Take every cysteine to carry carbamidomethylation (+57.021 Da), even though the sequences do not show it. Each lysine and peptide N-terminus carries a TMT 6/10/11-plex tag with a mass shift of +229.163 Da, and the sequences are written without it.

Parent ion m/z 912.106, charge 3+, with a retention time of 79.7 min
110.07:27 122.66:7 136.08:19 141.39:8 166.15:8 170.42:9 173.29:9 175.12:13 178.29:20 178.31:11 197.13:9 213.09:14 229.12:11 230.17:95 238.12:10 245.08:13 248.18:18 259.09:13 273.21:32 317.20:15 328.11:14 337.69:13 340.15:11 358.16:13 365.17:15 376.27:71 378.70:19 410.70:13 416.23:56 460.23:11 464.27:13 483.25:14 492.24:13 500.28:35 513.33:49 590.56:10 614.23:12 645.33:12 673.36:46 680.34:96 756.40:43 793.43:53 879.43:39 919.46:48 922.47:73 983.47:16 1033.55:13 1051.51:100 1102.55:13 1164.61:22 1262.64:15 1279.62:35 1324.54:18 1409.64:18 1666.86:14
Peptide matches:
1. SFTDLEELDETELYM(+15.99)CHK	99%
Modifications: oxidation on M15
Chemical formula: C113[13C]8H186N24[15N]2O41S2
Theoretical neutral mass: 2733.2919 Da
Residues whose order the peaks leave open: T3-D4, E10-L13
Annotation:
110.07 H immonium
136.08 Y immonium
229.12 int. DL
230.17 cleaved tag
245.08 int. DE
259.09 int. EE
317.20 b1
340.15 int. DLE-H2O
358.16 int. DLE
376.27 y1
378.70 y4-CH4SO 2+
410.70 y4 2+
464.27 b2
492.24 y5 2+
513.33 y2
673.36 y3
680.34 b4
756.40 y4-CH4SO
793.43 b5
919.46 y5-CH4SO
922.47 b6
983.47 y5
1051.51 b7
1164.61 b8
1262.64 y8-CH4SO
1279.62 b9

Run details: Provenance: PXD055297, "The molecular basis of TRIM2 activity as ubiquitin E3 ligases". Species listed for the study: Homo sapiens and Mus musculus. The study identifies ubiquitination substrates of the E3 ligase TRIM2 with ubiquitin-specific proximity labelling and TMT proteomics in transfected HEK293-T cells, maps TMEM106B ubiquitination sites and interactors, and profiles the full proteome of wild type versus TRIM2/TRIM3 double knockout mouse stem cell-derived neurons. Sample conditions: method: TMT isobaric labelling, high pH reversed-phase fractionation, nanoLC-MS/MS DDA; fraction: fraction 10. Peptides were generated by digestion with trypsin. The peptide ions were fragmented by HCD.